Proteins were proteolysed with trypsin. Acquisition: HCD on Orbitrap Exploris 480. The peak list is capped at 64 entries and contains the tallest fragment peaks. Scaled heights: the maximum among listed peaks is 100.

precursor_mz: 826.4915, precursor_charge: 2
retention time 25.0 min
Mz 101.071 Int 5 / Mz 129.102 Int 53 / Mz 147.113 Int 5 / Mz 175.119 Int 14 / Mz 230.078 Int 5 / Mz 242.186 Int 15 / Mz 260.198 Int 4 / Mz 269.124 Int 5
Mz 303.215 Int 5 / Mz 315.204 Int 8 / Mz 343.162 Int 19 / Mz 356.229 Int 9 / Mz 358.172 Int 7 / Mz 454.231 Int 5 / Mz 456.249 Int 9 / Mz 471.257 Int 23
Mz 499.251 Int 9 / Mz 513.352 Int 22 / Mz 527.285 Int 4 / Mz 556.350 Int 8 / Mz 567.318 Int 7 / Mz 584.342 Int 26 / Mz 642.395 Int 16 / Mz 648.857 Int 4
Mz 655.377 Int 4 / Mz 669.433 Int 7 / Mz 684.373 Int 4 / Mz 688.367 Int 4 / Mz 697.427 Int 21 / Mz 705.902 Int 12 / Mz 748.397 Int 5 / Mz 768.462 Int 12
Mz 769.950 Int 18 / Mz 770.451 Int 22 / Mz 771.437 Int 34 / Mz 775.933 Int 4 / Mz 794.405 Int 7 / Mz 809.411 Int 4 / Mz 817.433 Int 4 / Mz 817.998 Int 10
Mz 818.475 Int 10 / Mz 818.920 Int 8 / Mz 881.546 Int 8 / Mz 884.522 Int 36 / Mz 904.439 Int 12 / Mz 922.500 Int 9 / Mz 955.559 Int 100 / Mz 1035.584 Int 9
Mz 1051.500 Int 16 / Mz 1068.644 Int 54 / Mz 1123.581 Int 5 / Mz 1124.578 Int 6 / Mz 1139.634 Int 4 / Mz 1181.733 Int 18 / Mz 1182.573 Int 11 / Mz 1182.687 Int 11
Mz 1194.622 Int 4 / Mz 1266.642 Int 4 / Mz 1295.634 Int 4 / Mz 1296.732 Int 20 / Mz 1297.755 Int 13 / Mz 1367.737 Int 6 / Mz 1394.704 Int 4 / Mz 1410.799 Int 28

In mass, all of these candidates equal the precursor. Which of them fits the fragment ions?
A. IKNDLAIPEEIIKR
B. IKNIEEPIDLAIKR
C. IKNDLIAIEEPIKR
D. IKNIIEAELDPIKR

C.

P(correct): 99%
Peak labels:
175.119	y1
230.078	internal ND
242.186	b2
303.215	y2
343.162	internal NDL
356.229	b3
454.231	b4-NH3
456.249	internal NDLI
471.257	b4
513.352	y4
556.350	a5
567.318	b5-NH3
584.342	b5
642.395	y5
669.433	a6
697.427	b6
705.902	y12++
768.462	b7
769.950	y13++
770.451	y13++ 13C
771.437	y6
881.546	b8
884.522	y7
955.559	y8
1068.644	y9
1139.634	b10
1181.733	y10
1410.799	y12
Likely also present: GTQANFLKEQYNLK/2 at m/z 827.43, with y1 147.113, y2 260.198, b4 358.172, y6 794.405, y7 922.500, y8 1035.584, y11 1367.737